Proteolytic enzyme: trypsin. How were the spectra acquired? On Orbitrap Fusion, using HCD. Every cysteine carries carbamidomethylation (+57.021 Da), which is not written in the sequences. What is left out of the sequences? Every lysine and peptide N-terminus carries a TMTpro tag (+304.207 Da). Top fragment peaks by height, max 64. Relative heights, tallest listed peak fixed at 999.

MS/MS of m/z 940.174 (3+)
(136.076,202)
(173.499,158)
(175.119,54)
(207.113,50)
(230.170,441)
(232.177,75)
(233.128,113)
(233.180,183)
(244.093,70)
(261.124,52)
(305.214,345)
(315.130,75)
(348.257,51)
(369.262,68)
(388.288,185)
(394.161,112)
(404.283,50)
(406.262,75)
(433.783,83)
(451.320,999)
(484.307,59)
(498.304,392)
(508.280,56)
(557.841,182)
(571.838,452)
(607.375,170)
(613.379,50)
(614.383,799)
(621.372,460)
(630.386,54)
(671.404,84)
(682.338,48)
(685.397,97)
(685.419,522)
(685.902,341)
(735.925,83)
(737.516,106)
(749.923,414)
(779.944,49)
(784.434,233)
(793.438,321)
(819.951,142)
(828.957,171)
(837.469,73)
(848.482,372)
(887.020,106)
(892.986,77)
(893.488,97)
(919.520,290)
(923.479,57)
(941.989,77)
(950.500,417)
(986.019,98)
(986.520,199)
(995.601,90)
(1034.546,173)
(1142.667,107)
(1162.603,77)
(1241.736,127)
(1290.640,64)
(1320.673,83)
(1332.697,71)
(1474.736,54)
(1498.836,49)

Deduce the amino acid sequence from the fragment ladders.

Precursor (3+) at m/z 940.174: neutral mass 2817.500 Da.

From the C-terminus, the y series, with water plus one proton (19.018) as its origin:
y1 451.320: +432.302 = K(+304.21)
y2 614.383: +163.063 = Y
y3 685.419: +71.036 = A
y4 848.482: +163.063 = Y
y5 919.520: +71.038 = A
y6 1034.546: +115.026 = D
y7 1162.603: +128.057 = Q
y9 1320.673: +158.070 = possibly A + S, or G + T (order not shown)
Spacing between the final y ion and MH+: 1497.83 = an unassigned stretch

The b ladder begins at 1.007 (a proton) and is read from the N-terminus:
b1 737.516: +736.509 = K(+304.21) with the terminal +304.21
b3 995.601: +258.085 = possibly E + E
b4 1142.667: +147.066 = F
b5 1241.736: +99.069 = V
b7 1498.836: +257.100 = possibly A + W, or C(+57.02) + P, or E + Q (order not shown)

These singly charged ions give only part of the sequence: K(258.085 Da)FV(257.100 Da)(158.070 Da)QDAYAYK.

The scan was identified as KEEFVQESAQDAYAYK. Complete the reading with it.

258.085 = EE (calculated 258.085)
257.100 = QE (calculated 257.101)
158.070 = SA (calculated 158.069)
The whole peptide comes to 2817.501 Da, against 2817.500 measured.

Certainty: 0.99
Fragment matches:
451.320  y1
614.383  y2
685.419  y3
848.482  y4
919.520  y5
1034.546  y6
1162.603  y7
1320.673  y9
737.516  b1
369.262  b1++
433.783  b2++
995.601  b3
498.304  b3++
1142.667  b4
571.838  b4++
1241.736  b5
621.372  b5++
685.397  b6++
1498.836  b7
749.923  b7++
793.438  b8++
828.957  b9++
892.986  b10++
950.500  b11++
986.019  b12++
784.434  b8-H2O++
819.951  b9-H2O++
941.989  b11-NH3++
244.093  internal QD
315.130  internal AQD
136.076  imm Y
305.214  intact tag
893.488  b10++ isotope
986.520  b12++ isotope